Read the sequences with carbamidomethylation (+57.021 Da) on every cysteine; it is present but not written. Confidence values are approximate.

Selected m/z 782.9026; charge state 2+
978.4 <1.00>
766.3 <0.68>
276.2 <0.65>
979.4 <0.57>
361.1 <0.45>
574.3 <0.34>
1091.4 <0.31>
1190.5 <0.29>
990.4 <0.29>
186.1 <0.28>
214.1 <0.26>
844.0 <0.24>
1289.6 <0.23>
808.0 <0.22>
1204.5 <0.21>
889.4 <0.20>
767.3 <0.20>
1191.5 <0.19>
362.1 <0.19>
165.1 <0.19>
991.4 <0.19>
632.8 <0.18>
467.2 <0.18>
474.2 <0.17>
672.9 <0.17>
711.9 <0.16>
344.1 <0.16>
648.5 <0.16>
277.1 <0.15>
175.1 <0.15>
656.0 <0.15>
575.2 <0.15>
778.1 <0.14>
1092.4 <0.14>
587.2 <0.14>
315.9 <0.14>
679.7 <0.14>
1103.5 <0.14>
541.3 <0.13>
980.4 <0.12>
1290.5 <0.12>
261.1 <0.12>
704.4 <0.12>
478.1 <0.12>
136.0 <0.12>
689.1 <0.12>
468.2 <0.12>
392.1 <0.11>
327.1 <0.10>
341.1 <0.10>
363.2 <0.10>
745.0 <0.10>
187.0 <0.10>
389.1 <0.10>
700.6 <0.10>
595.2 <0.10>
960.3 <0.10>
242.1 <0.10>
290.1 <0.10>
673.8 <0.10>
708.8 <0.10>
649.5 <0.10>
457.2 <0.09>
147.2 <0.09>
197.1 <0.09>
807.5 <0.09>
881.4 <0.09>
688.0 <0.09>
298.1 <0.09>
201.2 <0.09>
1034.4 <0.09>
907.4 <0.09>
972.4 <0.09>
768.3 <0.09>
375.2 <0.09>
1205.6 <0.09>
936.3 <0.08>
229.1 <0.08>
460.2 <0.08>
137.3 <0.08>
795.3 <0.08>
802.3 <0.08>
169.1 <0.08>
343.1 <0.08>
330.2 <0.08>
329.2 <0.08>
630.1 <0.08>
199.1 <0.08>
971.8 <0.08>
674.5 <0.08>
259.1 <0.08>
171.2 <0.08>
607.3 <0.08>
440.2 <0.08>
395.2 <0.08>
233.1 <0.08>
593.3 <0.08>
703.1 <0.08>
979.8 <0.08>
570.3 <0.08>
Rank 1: FQVSITSLDNLGDR, probability 0.99
Mass error: +0.9 ppm
Share of listed intensity explained: 21%
Observed mass: 1563.791 Da
Residues the ladder does not order: F1-Q2, L8-D9, L11-G12
Peak labels: b2 at 276.2 | y5 at 574.3 | y11 at 1190.5 | y9 at 990.4 | y12 at 1289.6 | y8 at 889.4 | y11 isotope at 1191.5 | y1 at 175.1 | b5 at 575.2 | y10 at 1103.5 | y12 isotope at 1290.5 | y2 at 290.1 | y9-H2O at 972.4 | b3 at 375.2 | y4 at 460.2 | y7 at 802.3 | y3-H2O at 329.2 | b2-NH3 at 259.1

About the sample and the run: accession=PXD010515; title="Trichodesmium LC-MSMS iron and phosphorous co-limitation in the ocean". Source organism: Trichodesmium erythraeum IMS101. Experimental condition: strain: IMS101. Digestion enzyme: trypsin. Analysis was carried out on Orbitrap Fusion. MS2 resolution: low (0.5 m/z tolerance).